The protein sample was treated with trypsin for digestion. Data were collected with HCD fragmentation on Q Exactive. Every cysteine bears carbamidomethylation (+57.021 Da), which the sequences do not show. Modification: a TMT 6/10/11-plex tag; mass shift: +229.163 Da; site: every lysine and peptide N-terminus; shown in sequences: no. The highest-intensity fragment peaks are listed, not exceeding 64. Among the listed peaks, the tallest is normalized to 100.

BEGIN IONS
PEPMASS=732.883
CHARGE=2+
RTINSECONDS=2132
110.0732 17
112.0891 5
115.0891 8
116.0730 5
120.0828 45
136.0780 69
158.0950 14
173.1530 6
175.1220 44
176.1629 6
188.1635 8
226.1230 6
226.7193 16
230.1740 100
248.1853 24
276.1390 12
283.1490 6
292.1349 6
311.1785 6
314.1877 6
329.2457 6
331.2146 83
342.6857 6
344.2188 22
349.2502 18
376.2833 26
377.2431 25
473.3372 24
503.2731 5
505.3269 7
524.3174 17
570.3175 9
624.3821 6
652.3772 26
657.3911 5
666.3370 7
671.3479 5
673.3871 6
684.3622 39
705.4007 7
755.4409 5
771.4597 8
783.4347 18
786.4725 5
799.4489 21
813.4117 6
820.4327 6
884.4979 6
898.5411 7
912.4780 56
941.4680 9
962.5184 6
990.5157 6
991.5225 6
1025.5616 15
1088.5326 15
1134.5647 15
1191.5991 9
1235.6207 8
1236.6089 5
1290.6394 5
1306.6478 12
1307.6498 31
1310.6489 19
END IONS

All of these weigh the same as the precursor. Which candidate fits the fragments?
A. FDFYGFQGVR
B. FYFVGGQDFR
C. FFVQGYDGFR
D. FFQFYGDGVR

D, which is FFQFYGDGVR. b and y ions matched to peaks: 7 for A, 4 for B, 6 for C and 15 for D.

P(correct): 99%
Fragment matches: immonium R-NH3 112.0891; immonium F 120.0828; immonium Y 136.0780; y1-NH3 158.0950; y1 175.1220; intact tag 230.1740; internal FQ 276.1390; y3-NH3 314.1877; y3 331.2146; a1 349.2502; b1 377.2431; y5 503.2731; b2 524.3174; a3 624.3821; b3 652.3772; y6 666.3370; a4 771.4597; b4 799.4489; y7 813.4117; y8 941.4680; b5 962.5184; y9 1088.5326; b7 1134.5647; b8 1191.5991; b9 1290.6394